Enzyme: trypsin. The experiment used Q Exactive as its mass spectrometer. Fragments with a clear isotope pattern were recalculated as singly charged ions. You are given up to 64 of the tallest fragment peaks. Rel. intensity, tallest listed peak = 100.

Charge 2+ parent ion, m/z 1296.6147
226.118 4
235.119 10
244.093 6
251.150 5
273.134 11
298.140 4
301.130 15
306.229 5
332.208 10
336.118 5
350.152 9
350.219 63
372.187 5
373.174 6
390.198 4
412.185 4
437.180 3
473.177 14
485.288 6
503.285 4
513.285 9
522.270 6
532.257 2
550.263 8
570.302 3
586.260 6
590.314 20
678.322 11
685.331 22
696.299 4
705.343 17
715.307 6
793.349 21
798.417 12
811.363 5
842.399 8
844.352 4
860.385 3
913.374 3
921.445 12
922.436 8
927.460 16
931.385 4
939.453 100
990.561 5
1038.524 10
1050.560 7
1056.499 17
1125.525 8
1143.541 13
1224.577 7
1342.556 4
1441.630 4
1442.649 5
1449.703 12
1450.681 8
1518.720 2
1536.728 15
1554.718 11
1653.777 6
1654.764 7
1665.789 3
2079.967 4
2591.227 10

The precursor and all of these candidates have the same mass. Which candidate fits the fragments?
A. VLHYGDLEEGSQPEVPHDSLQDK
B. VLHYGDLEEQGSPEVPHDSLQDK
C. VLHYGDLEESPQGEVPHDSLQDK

C, peptide VLHYGDLEESPQGEVPHDSLQDK. Matches among the b and y ions: 19 for A, 19 for B and 22 for C.

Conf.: 0.99
Peak identities:
m/z 226.12: int. PQ
m/z 235.12: int. PH
m/z 244.09: int. QD
m/z 251.15: int. LH
m/z 273.13: int. HY-CO
m/z 301.13: int. HY
m/z 332.21: b3-H2O
m/z 336.12: int. YGD
m/z 350.22: b3
m/z 372.19: y3-H2O
m/z 373.17: y3-NH3
m/z 390.20: y3
m/z 412.19: int. PQGE
m/z 437.18: int. PHDS
m/z 473.18: int. HYGD
m/z 485.29: a4
m/z 503.29: y4
m/z 513.29: b4
m/z 550.26: int. PHDSL
m/z 570.30: b5
m/z 590.31: y5
m/z 678.32: int. PHDSLQ
m/z 685.33: b6
m/z 705.34: y6
m/z 798.42: b7
m/z 842.40: y7
m/z 921.45: y8-H2O
m/z 922.44: y8-NH3
m/z 927.46: b8
m/z 939.45: y8
m/z 1038.52: y9
m/z 1056.50: b9
m/z 1125.53: b10-H2O
m/z 1143.54: b10
m/z 1224.58: y11
m/z 1449.70: y13
m/z 1518.72: y14-H2O
m/z 1536.73: y14
m/z 1554.72: b14
m/z 1653.78: b15
m/z 1665.79: y15
m/z 2079.97: y19